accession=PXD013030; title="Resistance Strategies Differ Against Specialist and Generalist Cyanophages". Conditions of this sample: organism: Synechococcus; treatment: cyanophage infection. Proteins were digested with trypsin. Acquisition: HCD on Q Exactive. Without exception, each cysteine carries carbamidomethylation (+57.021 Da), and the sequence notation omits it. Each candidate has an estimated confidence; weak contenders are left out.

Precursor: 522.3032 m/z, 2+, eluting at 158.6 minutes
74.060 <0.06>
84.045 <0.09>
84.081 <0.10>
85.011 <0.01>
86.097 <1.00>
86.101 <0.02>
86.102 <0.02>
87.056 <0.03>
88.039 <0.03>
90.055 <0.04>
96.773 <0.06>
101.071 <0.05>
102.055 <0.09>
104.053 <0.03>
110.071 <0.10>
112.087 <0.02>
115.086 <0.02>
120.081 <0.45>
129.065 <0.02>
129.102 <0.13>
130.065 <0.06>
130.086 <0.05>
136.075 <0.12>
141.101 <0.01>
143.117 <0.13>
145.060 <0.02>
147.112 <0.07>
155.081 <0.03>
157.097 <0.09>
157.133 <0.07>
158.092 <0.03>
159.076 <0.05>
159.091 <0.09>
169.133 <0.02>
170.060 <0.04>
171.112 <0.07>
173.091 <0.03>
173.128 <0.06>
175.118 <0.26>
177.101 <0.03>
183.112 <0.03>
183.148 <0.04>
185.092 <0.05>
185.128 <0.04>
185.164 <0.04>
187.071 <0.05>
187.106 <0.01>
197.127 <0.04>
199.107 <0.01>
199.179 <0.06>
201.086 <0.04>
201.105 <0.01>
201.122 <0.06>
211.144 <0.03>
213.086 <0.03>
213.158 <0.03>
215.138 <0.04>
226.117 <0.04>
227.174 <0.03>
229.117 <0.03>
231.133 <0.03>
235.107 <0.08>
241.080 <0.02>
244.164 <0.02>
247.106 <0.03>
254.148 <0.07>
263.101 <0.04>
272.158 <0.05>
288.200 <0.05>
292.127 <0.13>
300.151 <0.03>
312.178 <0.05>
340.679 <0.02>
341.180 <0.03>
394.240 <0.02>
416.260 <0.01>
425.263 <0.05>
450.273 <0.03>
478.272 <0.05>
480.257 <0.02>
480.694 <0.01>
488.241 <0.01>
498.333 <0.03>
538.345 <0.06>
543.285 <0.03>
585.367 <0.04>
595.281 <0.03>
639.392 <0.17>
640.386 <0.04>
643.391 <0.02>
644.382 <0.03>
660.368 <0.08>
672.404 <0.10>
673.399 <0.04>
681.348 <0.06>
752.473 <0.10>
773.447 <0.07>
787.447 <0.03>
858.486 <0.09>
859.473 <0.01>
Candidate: SGFLTLIHR - 99%
PTMs: none
Elemental formula: C48H78N14O12
Theoretical neutral mass: 1042.5924 Da
Explained intensity: 40%
Cleavages seen: 7 of 8
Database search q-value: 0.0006
Neutral mass: 1042.592 Da
Order not fixed by the main ion series: S1-G2
Ion assignments:
* 74.060 = Imm-T
* 86.097 = Imm-L/I
* 110.071 = Imm-H
* 112.087 = Imm-R-NH3
* 120.081 = Imm-F
* 145.060 = b2
* 158.092 = y1-NH3
* 175.118 = y1
* 292.127 = b3
* 312.178 = y2
* 425.263 = y3
* 450.273 = y7^2
* 488.241 = b5-H2O
* 538.345 = y4
* 639.392 = y5
* 752.473 = y6